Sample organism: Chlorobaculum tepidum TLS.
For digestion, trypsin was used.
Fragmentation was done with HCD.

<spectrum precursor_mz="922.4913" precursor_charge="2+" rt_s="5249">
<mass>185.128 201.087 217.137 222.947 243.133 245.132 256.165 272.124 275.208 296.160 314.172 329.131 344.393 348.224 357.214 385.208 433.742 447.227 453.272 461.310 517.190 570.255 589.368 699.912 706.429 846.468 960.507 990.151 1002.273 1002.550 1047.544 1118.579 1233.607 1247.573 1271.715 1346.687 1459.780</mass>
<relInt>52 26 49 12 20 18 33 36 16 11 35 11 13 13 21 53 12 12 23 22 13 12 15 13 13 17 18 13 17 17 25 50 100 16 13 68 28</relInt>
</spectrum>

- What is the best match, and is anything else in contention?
  1. LAAELLDASNEQGASVKK (prob. 99%)

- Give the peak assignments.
  185.13 b2, 201.09 internal AE, 243.13 internal EL, 256.17 b3, 272.12 internal AAE, 275.21 y2, 296.16 internal AEL-H2O, 314.17 internal AEL, 357.21 a4, 385.21 b4, 461.31 y4, 589.37 y6, 846.47 y8, 960.51 y9, 1047.54 y10, 1118.58 y11, 1233.61 y12, 1346.69 y13, 1459.78 y14

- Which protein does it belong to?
  Small ribosomal subunit protein uS7 (rpsG, P59060), residues 120 to 137.

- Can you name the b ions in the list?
  b2, b3 and b4.

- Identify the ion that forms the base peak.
  The ion observed at m/z 1233.607 is y12. It represents the last 12 residues (DASNEQGASVKK), charge 1+.

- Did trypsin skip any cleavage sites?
  missed=1; after K17.